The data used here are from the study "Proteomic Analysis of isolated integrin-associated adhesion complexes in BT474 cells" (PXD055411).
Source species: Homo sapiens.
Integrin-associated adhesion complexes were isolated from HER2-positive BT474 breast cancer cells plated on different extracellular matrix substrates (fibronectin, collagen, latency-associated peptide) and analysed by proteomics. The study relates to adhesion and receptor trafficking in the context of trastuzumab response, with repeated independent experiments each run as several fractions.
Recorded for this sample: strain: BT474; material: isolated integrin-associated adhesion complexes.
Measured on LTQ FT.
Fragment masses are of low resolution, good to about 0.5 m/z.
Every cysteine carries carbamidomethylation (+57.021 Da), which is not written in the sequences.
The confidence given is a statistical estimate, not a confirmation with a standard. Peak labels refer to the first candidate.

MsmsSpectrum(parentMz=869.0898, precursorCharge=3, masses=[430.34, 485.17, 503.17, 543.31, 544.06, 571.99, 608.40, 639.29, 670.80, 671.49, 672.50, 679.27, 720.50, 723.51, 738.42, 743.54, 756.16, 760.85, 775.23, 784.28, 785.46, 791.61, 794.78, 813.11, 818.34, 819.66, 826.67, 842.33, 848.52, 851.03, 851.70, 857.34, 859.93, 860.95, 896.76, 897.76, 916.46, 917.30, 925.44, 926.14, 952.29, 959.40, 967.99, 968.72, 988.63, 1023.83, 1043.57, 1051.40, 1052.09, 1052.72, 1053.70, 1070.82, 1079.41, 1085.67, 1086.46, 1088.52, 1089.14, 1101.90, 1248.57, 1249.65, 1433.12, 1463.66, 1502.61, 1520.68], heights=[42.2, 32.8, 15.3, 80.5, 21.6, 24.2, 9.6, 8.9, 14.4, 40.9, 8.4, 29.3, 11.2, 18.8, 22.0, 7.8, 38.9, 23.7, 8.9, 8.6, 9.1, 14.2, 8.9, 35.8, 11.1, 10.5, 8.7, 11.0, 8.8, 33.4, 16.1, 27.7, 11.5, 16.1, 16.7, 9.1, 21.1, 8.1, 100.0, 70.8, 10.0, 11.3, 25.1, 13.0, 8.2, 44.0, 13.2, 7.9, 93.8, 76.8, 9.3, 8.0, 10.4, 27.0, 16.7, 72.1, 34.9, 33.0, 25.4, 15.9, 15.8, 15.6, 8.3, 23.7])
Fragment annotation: nothing assigned
Top candidate: none found